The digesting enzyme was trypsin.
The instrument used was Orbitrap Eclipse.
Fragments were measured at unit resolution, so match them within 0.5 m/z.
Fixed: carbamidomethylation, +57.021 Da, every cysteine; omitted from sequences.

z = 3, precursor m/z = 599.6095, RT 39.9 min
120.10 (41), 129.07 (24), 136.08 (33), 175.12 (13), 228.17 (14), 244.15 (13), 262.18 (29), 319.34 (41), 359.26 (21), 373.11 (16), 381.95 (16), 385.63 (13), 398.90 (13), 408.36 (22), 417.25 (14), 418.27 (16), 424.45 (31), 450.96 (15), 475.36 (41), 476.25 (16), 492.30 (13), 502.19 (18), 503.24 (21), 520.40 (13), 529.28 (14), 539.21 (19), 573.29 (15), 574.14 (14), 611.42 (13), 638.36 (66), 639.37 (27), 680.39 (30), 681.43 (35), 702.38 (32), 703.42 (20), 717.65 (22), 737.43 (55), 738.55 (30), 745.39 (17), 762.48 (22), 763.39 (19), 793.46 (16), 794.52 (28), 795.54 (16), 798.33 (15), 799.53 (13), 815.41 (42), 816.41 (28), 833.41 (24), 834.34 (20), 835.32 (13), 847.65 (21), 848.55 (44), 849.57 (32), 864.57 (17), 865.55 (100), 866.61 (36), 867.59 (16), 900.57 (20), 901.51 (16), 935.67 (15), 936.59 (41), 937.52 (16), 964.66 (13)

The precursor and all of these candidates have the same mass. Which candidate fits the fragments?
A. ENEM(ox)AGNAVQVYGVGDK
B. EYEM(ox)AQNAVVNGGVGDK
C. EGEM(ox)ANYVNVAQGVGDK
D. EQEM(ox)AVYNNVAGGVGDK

A, namely ENEM(ox)AGNAVQVYGVGDK.

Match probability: 0.99
Fragment annotation:
262.18	y2
319.34	y3
418.27	y4
475.36	y5
638.36	y6
737.43	y7
865.55	y8
964.66	y9
244.15	b2
520.40	b4
762.48	b7
833.41	b8
417.25	b8(2+)
503.24	b4-17
573.29	b5-18
815.41	b8-18
408.36	b8-18(2+)
681.43	b13-18(2+)
492.30	a4
136.08	imm. Y
476.25	y5 M+1
738.55	y7 M+1
816.41	b8-18 M+1
866.61	y8 M+1